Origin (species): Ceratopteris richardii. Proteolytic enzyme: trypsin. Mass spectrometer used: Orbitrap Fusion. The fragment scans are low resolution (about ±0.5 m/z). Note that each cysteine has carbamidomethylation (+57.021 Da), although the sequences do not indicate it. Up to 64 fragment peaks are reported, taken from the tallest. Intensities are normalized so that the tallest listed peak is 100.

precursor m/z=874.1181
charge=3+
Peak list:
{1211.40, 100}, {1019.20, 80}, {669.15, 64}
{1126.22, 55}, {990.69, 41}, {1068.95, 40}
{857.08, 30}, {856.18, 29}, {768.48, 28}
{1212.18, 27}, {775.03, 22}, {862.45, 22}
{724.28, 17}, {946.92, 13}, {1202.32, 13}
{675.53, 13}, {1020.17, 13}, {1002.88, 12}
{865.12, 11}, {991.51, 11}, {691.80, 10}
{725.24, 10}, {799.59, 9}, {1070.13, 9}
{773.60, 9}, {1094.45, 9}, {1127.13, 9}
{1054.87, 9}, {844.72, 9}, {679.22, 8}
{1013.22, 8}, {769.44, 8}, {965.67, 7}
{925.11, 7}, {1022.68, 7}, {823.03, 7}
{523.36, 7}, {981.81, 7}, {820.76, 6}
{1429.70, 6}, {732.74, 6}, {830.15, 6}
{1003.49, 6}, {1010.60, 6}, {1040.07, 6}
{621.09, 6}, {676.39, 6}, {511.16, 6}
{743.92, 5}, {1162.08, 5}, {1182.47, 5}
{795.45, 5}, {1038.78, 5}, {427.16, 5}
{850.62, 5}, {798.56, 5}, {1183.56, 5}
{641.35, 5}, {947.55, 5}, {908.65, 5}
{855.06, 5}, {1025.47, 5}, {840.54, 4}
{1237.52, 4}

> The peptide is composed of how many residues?
25 amino acid residues.

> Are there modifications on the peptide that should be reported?
Yes, as follows: oxidation on M23.

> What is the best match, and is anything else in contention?
  AQGLDVGSSLVEADKLELATSLM[Oxidation]EK - very strong, 99%

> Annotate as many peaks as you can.
724.28 is y6, 795.45 is y7, 908.65 is y8, 946.92 is y17^2, 990.69 is y18^2, 1019.20 is y19^2, 1068.95 is y20^2, 1126.22 is y21^2, 1211.40 is y23^2, 641.35 is b7, 857.08 is b17^2, 1237.52 is b24^2, 1202.32 is y23-H2O^2, 725.24 is y6 iso1

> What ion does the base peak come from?
The m/z 1211.40 peak is y23^2, meaning the last 23 residues (GLDVGSSLVEADKLELATSLMEK), charge 2+.

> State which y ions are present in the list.
y6, y7, y8, y17, y18, y19, y20, y21 and y23.

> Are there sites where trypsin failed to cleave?
1 found, after K15.

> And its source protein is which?
Phosphoglycerate kinase (KP509_10G078900, A0A8T2TYZ2), residues 327 to 351.